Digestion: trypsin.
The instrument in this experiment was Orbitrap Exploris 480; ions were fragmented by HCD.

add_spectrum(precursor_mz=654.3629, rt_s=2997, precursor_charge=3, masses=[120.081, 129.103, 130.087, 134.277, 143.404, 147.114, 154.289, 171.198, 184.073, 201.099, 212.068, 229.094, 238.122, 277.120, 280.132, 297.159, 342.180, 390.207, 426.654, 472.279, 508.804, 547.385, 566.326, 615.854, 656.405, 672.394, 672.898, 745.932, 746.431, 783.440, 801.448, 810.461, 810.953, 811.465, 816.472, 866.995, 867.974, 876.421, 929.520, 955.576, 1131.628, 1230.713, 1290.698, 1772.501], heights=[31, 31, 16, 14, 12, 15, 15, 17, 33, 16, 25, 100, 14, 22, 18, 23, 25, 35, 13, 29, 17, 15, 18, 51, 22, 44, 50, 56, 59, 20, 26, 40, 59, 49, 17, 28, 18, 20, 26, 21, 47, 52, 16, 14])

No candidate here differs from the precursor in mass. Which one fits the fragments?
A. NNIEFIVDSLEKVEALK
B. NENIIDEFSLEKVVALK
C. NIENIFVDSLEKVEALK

The answer is NNIEFIVDSLEKVEALK, option A.

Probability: 0.99
Fragment assignments: 147.114 y1 +K; 816.472 y7; 508.804 y9^2 +SL; 1131.628 y10 +D; 566.326 y10^2; 1230.713 y11 +V; 615.854 y11^2; 672.394 y12^2 +I; 745.932 y13^2 +F; 810.461 y14^2 +E; 866.995 y15^2 +I; 229.094 b2 +NN; 342.180 b3 +I; 129.103 y1-H2O; 130.087 y1-NH3; 801.448 y14-H2O^2; 212.068 b2-NH3; 201.099 a2; 277.120 int. EF; 390.207 int. IEF; 120.081 Imm-F; 672.898 y12^2 isotope; 746.431 y13^2 isotope